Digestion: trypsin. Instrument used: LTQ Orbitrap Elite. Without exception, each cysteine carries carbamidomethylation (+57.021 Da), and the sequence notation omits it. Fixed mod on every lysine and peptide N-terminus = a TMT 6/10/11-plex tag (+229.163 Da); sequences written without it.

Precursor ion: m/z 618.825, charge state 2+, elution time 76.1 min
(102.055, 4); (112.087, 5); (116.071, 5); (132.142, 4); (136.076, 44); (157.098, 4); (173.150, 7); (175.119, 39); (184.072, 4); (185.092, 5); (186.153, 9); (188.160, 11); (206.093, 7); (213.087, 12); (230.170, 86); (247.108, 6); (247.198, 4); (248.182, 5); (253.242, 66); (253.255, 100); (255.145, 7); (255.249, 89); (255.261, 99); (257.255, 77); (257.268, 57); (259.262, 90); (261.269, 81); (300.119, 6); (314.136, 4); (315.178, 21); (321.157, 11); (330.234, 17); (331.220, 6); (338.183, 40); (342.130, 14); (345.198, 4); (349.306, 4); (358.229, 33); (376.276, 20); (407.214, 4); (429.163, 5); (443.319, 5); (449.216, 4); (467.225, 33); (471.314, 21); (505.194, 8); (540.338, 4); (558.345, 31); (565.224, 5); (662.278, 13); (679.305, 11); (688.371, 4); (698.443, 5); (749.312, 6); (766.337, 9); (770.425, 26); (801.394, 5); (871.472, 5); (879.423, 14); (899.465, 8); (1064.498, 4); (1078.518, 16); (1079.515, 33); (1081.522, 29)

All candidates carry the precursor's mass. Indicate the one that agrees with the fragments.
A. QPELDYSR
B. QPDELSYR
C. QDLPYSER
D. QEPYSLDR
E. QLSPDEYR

QLSPDEYR, listed as E.

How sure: secure
Peaks accounted for:
intact tag: 230.17
imm Y: 136.08
y(2): 338.18
y(1): 175.12
b(1): 358.23
y(3): 467.23
b(3): 558.35
b(5): 770.43
b(2): 471.31
a(1): 330.23
int. PDE: 342.13
y(7): 879.42
y(5)-17: 662.28
y(5): 679.31
y(2)-17: 321.16
y(6): 766.34
b(6): 899.47
int. PDEY: 505.19
y(6)-17: 749.31
int. SPD: 300.12
a(2): 443.32
a(6): 871.47
imm R-17: 112.09
int. SPDE: 429.16
y(4)-17: 565.22
imm E: 102.06
y(3)-18: 449.22
b(3)-18: 540.34